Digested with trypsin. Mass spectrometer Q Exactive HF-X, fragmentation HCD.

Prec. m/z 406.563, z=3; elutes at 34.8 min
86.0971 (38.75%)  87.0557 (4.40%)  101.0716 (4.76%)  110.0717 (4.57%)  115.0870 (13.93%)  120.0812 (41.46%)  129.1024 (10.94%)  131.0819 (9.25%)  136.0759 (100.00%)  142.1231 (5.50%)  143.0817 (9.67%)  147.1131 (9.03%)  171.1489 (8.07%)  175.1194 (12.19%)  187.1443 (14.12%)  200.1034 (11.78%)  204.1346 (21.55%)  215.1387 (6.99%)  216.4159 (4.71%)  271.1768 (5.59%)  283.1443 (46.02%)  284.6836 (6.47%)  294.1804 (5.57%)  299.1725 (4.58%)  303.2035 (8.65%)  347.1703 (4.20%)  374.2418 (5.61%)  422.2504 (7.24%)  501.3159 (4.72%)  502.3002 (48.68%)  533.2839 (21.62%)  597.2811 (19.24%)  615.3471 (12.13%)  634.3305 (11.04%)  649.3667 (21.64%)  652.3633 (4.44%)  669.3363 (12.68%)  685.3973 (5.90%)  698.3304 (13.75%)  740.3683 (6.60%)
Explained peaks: 86.0971: imm L/I, 87.0557: imm N, 101.0716: imm Q, 120.0812: imm F, 175.1194: y1, 501.3159: y4, 533.2839: b4, 685.3973: y6
Top hit: RTFQPSNLVR (confidence 90%)
Calculated monoisotopic mass: 1216.6677 Da | Share of listed intensity explained: 22% | Precursor neutral mass: 1216.667 Da | Order not fixed by the main ion series: R1-Q4, P5-S6, N7-V9
Probably mixed in: YFGAAVGK [z=2] - 147.1131: y1, 204.1346: y2, 303.2035: y3, 374.2418: y4, 502.3002: y6, 649.3667: y7